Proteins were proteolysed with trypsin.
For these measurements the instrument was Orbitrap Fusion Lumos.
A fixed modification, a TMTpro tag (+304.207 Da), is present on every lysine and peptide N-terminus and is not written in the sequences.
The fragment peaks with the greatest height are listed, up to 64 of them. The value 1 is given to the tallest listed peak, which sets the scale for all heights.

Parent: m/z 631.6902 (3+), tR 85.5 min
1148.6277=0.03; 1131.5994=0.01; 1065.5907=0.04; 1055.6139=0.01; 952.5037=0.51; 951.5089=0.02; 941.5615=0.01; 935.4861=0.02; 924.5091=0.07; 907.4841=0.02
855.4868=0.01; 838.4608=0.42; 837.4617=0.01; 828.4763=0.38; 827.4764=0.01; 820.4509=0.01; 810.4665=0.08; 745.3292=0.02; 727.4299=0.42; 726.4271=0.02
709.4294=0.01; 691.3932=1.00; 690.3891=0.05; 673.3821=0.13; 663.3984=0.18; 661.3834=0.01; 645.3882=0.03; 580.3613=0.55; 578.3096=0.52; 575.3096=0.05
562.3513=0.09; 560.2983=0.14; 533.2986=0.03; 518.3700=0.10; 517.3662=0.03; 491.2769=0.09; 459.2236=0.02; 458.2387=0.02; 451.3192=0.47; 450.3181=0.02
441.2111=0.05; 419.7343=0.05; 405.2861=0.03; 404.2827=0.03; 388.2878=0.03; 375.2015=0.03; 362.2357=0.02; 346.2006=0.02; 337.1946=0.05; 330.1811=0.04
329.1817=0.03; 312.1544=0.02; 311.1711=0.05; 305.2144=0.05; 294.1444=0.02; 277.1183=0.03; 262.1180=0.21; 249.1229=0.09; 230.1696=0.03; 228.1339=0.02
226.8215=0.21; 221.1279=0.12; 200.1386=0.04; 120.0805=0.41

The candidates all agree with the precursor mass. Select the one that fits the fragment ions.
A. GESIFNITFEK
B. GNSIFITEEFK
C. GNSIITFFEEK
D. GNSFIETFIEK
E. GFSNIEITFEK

Option: A; peptide: GESIFNITFEK. Matches among the b and y ions: 12 for A, 3 for B, 3 for C, 5 for D and 8 for E.

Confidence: 99%
What each peak is:
120.0805  F immonium
200.1386  internal NI-CO
221.1279  internal TF-CO
228.1339  internal NI
249.1229  internal TF
262.1180  internal FN
277.1183  internal FE
305.2144  intact tag
311.1711  internal NIT-H2O
329.1817  internal NIT
362.2357  b1
375.2015  internal IFN
451.3192  y1
491.2769  b2
560.2983  b3-H2O
562.3513  y2-H2O
578.3096  b3
580.3613  y2
663.3984  a4
673.3821  b4-H2O
691.3932  b4
727.4299  y3
810.4665  y4-H2O
820.4509  b5-H2O
828.4763  y4
838.4608  b5
924.5091  a6
935.4861  b6-NH3
941.5615  y5
952.5037  b6
1065.5907  b7
1148.6277  b8-H2O